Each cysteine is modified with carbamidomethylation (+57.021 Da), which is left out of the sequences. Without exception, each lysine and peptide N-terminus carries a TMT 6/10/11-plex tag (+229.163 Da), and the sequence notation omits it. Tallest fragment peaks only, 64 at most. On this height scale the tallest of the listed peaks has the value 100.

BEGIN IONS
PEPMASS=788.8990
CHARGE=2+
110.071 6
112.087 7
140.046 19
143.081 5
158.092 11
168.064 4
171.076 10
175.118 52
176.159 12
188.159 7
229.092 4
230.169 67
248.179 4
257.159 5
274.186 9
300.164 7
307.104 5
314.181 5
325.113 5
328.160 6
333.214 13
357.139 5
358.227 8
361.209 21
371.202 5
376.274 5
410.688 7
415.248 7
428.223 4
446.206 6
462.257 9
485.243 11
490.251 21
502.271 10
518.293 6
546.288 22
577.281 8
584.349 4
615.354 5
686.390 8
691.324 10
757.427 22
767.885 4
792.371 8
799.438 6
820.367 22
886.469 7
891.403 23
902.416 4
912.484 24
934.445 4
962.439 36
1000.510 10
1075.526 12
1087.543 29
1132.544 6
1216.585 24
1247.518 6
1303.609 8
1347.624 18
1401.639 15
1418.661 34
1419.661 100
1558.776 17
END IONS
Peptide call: MESNEAALGGGGVR, high
Mods: only the fixed ones
Monoisotopic mass: 1575.7878 Da
Mass error: -2.8 ppm
Intensity explained: 57%
Backbone bonds with an ion: 11 of 13
Species: Nematostella vectensis
Residues whose order the peaks leave open: none
Peak assignments: 175.12 = y1, 274.19 = y2, 502.27 = y6, 615.35 = y7, 686.39 = y8, 757.43 = y9, 886.47 = y10, 1000.51 = y11, 1087.54 = y12, 1216.59 = y13, 361.21 = b1, 490.25 = b2, 577.28 = b3, 691.32 = b4, 820.37 = b5, 891.40 = b6, 962.44 = b7, 1075.53 = b8, 1132.54 = b9, 1303.61 = b12, 158.09 = y1-NH3, 257.16 = y2-NH3, 314.18 = y3-NH3, 371.20 = y4-NH3, 428.22 = y5-NH3, 485.24 = y6-NH3, 333.21 = a1, 462.26 = a2, 792.37 = a5, 934.45 = a7, 143.08 = int. AA, 229.09 = int. GGGG, 112.09 = imm R-NH3, 230.17 = intact tag

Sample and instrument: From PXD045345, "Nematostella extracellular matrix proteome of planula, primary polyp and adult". Organism(s): Nematostella vectensis. Sample conditions: material: decellularized mesoglea (extracellular matrix). The proteins were cleaved with trypsin. For these measurements the instrument was Q Exactive.